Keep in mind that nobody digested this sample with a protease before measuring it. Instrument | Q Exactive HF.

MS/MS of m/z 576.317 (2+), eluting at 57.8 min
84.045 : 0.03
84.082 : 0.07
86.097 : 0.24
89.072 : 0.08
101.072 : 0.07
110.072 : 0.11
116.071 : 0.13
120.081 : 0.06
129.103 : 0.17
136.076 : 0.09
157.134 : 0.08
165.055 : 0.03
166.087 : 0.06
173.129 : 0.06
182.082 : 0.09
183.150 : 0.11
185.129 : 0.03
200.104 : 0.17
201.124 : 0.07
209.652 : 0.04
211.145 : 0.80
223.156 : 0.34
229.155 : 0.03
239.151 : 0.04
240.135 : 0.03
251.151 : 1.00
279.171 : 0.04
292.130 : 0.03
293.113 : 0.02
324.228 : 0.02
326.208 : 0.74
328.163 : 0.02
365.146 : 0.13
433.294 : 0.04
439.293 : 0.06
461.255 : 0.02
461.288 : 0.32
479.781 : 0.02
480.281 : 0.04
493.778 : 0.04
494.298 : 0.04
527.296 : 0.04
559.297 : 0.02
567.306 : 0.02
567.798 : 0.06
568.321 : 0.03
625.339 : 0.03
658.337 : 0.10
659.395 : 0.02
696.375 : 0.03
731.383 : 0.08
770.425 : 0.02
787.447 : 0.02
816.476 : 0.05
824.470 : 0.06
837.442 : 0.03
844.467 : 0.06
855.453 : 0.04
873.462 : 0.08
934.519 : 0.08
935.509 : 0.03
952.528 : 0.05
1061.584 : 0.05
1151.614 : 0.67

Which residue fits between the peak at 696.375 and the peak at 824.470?
The gap equals 128.095 and corresponds to lysine (K), which has a residue mass of 128.095.

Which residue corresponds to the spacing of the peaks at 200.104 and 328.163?
The step is 128.059; glutamine (Q) has residue mass 128.059 and matches it.

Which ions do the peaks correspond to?
166.087: y1 +F
279.171: y2 +L
494.298: y4 +KS
625.339: y5 +M
696.375: y6 +A
824.470: y7 +K
952.528: y8 +Q
200.104: b2 +AQ
328.163: b3 +Q
527.296: b5 +KA
658.337: b6 +M
873.462: b8 +KS
493.778: b9(2+) +L
934.519: y8-H2O
935.509: y8-NH3
855.453: b8-H2O
567.306: p-H2O(2+)
84.045: Imm-Q-NH3
84.082: Imm-K-NH3
86.097: Imm-L/I
101.072: Imm-Q
120.081: Imm-F

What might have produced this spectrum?
AQQKAMKSLF
Chance of being right: 99%